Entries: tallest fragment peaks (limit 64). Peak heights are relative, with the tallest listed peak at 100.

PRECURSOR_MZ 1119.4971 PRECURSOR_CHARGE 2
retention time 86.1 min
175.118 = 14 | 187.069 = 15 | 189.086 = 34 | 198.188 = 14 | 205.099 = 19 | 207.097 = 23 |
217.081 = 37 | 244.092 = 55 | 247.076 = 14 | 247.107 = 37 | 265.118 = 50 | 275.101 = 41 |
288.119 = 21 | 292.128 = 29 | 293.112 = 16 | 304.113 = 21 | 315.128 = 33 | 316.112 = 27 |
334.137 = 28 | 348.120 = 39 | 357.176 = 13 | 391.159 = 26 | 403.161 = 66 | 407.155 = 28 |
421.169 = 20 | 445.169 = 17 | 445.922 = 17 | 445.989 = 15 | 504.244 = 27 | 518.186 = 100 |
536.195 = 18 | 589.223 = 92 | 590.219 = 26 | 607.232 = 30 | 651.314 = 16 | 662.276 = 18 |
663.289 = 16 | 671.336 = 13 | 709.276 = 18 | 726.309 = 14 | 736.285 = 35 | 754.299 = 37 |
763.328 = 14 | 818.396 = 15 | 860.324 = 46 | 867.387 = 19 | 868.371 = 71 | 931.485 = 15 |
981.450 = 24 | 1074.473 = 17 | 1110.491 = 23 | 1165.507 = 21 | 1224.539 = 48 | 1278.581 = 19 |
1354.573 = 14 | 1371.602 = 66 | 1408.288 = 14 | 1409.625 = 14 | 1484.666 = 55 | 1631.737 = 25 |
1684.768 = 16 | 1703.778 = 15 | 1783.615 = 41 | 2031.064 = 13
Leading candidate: EYQDAFLFNELKGETMDTS [secure]
Modified residues: none | Formula: C98H144N22O36S | Precursor error: -1.7 ppm | Explained intensity: 67% | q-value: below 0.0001 | From protein: RuvB-like 2 (RUVBL2, Q9Y230) | Location: 445-463 | Observed mass: 2236.980 Da | Order not shown by the fragments: E1-Y2, K12-E14, T15-D17, T18-S19
Labelled peaks:
int. DA	187.07
y2-H2O	189.09
y2	207.10
int. DT	217.08
int. QD	244.09
a2	265.12
b2-H2O	275.10
int. GET	288.12
int. YQ	292.13
b2	293.11
y3-H2O	304.11
int. QDA	315.13
int. DAF	334.14
int. TMD	348.12
int. NEL	357.18
int. FNE	391.16
b3-H2O	403.16
int. YQD	407.16
b3	421.17
int. LFNE	504.24
b4-H2O	518.19
b4	536.20
b5-H2O	589.22
b5	607.23
a6	726.31
b6-H2O	736.29
b6	754.30
b7	867.39
y8	868.37
y9	981.45
y10	1110.49
y11	1224.54
y12-NH3	1354.57
y12	1371.60
b14	1684.77

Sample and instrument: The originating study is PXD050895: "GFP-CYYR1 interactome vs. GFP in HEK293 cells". The analysed material came from Homo sapiens. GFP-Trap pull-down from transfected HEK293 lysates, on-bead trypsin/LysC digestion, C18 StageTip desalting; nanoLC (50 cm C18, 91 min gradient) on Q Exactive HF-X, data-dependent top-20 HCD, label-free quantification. The sample: strain: HEK293; material: cell lysate; extract: GFP-Trap affinity pull-down. The proteins were cleaved with trypsin. MS instrument: Q Exactive HF-X | fragmentation: HCD.